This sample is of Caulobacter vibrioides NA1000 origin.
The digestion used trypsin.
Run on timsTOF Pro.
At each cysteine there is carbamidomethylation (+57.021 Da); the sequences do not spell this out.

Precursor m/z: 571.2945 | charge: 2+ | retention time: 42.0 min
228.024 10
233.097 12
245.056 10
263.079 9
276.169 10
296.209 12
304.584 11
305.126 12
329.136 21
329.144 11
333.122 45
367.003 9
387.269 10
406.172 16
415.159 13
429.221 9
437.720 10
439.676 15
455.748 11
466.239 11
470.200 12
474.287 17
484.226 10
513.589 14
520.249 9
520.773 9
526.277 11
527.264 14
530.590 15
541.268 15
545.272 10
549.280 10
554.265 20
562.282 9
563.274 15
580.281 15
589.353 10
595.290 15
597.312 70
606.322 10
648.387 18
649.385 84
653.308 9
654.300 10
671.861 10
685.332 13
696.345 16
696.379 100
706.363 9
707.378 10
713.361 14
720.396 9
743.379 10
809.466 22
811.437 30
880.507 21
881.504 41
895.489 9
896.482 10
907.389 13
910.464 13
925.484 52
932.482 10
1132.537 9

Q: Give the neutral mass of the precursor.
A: 1140.574 Da, from (m/z − 1.00728) × 2.

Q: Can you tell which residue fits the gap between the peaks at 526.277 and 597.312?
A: Gap: 71.035 | Match: alanine (A) | Residue mass: 71.037

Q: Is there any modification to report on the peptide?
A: The answer is no.

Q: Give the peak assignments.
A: 526.277 -> y4, 597.312 -> y5, 696.379 -> y6, 809.466 -> y7, 880.507 -> y8, 520.773 -> y9(2+), 333.122 -> b3, 545.272 -> b5, 580.281 -> y5-NH3, 527.264 -> b5-H2O, 305.126 -> a3, 562.282 -> parent-H2O(2+)

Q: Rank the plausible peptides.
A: TCAIVAFGFR
Reliability: 99%
Also possible: none

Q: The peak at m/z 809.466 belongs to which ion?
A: The ion y7 accounts for m/z 809.466: the last 7 residues (IVAFGFR), charge 1+.

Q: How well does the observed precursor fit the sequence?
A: The theoretical value, m/z 571.2948, yields a relative error of -0.5 ppm.